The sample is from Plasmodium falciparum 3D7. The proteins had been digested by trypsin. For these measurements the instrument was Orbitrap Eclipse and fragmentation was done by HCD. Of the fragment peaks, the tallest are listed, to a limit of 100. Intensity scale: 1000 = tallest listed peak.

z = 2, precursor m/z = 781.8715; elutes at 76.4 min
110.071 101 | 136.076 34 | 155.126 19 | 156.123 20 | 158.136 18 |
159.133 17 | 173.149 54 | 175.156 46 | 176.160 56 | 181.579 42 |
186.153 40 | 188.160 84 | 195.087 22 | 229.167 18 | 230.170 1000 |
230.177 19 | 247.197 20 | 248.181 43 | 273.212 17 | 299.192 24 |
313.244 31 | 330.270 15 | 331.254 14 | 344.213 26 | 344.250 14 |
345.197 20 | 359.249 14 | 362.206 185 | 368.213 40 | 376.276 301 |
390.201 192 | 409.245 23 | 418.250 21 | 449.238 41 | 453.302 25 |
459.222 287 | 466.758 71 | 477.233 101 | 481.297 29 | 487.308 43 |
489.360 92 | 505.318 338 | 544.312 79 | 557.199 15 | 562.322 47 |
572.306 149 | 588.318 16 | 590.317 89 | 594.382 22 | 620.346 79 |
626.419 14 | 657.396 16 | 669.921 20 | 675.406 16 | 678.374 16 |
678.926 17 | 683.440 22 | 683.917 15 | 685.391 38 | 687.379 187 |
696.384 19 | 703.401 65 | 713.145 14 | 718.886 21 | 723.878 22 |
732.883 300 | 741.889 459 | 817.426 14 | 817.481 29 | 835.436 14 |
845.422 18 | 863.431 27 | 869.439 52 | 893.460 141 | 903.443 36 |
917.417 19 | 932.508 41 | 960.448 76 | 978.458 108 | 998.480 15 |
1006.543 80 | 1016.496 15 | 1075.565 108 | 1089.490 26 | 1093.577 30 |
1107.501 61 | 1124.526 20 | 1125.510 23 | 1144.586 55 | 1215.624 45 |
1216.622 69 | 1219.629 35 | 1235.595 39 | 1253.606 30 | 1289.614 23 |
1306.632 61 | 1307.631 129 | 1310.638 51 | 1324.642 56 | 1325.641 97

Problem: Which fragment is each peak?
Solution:
376.276 → y1 +K(+229.16)
505.318 → y2 +E
620.346 → y3 +D
893.460 → y5 +LC(+57.02)
1006.543 → y6 +I
390.201 → b1 +(+229.16)-C(+57.02)
557.199 → b2 +S(+79.97)
359.249 → y1-NH3
487.308 → y2-H2O
1075.565 → y7-H3PO4
459.222 → b2-H3PO4
572.306 → b3-H3PO4
685.391 → b4-H3PO4
845.422 → b5-H3PO4
960.448 → b6-H3PO4
1089.490 → b7-H3PO4
362.206 → a1
732.883 → p-H3PO4^2+
230.170 → tag ion

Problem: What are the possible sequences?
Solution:
* (+229.16)-C(+57.02)S(+79.97)ILC(+57.02)DEK(+229.16) [high]